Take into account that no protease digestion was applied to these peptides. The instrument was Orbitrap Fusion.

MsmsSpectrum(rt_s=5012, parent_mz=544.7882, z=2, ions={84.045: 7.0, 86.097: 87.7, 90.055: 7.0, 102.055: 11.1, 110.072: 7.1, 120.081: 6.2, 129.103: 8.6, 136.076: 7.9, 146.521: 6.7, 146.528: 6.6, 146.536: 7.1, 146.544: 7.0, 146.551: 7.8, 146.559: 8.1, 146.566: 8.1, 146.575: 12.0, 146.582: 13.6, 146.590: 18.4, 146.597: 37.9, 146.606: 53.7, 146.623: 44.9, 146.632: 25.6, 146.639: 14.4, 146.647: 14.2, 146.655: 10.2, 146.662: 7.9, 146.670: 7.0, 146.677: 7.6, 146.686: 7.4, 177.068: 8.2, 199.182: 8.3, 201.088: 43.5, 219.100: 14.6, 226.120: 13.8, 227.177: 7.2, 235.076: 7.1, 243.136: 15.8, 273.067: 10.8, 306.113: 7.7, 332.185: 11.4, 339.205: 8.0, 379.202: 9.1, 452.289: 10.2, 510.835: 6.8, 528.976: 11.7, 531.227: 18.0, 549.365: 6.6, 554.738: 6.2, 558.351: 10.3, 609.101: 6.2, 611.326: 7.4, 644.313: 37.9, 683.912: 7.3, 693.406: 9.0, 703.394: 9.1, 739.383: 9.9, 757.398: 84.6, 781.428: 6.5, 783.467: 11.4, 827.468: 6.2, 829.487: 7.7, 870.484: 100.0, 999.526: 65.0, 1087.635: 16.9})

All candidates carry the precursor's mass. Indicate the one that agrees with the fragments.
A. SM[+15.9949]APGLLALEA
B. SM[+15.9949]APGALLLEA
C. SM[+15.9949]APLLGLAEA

Candidate B: SM[+15.9949]APGALLLEA. How many b and y ions match? 9 for A, 12 for B and 7 for C.

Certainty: very strong
Annotated peaks: 90.055 y1, 219.100 y2, 332.185 y3, 558.351 y5, 783.467 y8, 235.076 b2, 306.113 b3, 531.227 b6, 644.313 b7, 757.398 b8, 870.484 b9, 999.526 b10, 201.088 y2-H2O, 739.383 b8-H2O, 199.182 int(LL-CO), 226.120 int(APG), 227.177 int(LL), 243.136 int(LE), 339.205 int(PGAL), 452.289 int(PGALL), 84.045 E-H2O immonium, 86.097 L/I immonium, 102.055 E immonium